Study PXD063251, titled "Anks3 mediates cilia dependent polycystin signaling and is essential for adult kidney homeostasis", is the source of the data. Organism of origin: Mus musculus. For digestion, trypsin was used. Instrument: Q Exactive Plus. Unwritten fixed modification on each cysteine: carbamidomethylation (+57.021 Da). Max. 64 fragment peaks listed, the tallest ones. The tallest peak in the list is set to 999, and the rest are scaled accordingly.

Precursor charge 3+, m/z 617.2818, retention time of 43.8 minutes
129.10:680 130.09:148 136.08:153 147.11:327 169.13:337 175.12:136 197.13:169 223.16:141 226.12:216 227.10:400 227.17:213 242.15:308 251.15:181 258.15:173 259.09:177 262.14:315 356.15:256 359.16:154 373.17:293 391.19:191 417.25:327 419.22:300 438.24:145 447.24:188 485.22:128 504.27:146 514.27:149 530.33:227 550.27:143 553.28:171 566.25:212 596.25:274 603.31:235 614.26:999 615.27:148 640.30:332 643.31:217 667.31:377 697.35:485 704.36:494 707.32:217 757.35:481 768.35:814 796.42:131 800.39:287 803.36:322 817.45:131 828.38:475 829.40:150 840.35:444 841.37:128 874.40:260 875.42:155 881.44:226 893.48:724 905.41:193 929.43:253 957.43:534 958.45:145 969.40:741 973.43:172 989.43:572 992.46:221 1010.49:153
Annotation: y1 +K at 147.11; y4 +SGQ at 419.22; y5 +M(ox) at 566.25; y6 +T at 667.31; y7 +T at 768.35; y8 +I at 881.44; b2 +HI at 251.15; b4 +M(ox)S at 485.22; b5 +E at 614.26; b7 +PE at 840.35; b8 +E at 969.40; y1-H2O at 129.10; y1-NH3 at 130.09; y2-NH3 at 258.15; y6-CH4SO at 603.31; y7-CH4SO at 704.36; y9-H2O at 992.46; b5-H2O at 596.25; a2 at 223.16; internal-EPE at 356.15
Possible identities:
* HIM(ox)SEPEEITTM(ox)SGQK, probability 99%
Matched intensity: 40% | Bond coverage: 10 of 15